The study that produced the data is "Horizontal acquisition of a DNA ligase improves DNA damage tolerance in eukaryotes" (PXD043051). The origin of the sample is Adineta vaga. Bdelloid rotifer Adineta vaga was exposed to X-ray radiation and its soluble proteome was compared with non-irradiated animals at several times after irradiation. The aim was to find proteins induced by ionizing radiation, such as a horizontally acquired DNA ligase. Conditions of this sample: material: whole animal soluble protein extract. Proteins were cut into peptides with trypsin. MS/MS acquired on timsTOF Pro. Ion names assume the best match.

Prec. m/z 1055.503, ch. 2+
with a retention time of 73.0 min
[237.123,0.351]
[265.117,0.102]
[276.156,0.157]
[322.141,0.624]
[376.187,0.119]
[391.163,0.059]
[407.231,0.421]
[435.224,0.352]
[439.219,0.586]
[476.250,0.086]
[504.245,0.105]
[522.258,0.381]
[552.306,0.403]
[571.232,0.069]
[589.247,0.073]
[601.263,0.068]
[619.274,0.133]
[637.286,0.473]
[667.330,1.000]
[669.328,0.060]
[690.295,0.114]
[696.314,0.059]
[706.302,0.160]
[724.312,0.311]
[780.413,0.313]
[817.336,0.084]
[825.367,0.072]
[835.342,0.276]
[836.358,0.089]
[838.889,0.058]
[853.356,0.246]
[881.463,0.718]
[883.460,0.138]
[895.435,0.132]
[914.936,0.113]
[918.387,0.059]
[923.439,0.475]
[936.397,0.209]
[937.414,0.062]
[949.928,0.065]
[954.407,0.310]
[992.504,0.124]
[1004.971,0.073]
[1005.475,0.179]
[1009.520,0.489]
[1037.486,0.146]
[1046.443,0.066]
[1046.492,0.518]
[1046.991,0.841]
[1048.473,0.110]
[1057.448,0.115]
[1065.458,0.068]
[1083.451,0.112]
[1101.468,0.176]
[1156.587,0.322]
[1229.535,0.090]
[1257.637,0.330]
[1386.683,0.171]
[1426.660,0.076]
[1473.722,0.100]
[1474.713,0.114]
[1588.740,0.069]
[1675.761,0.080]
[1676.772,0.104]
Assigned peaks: nothing assigned
Peptide call: unidentified